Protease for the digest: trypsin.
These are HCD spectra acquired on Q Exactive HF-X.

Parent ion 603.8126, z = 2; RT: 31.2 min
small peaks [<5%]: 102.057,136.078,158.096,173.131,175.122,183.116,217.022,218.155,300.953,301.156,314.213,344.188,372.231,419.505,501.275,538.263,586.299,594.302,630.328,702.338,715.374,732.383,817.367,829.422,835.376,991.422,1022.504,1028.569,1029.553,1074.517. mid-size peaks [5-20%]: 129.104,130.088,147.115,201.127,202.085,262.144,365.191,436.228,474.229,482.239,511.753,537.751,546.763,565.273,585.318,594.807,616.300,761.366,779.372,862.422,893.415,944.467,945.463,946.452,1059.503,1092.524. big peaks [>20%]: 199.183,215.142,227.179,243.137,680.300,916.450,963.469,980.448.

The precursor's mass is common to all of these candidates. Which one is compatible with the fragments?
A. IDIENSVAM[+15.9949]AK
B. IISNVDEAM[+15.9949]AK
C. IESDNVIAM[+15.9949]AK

B

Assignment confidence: 99%
Fragment matches:
147.115  y1
218.155  y2
365.191  y3
436.228  y4
565.273  y5
680.300  y6
779.372  y7
893.415  y8
980.448  y9
227.179  b2
314.213  b3
129.104  y1-H2O
130.088  y1-NH3
201.127  y2-NH3
372.231  y4-CH4SO
501.275  y5-CH4SO
616.300  y6-CH4SO
715.374  y7-CH4SO
761.366  y7-H2O
829.422  y8-CH4SO
916.450  y9-CH4SO
538.263  y10-H2O++
199.183  a2
594.807  precursor-H2O++
202.085  int SN
301.156  int SNV
102.057  imm E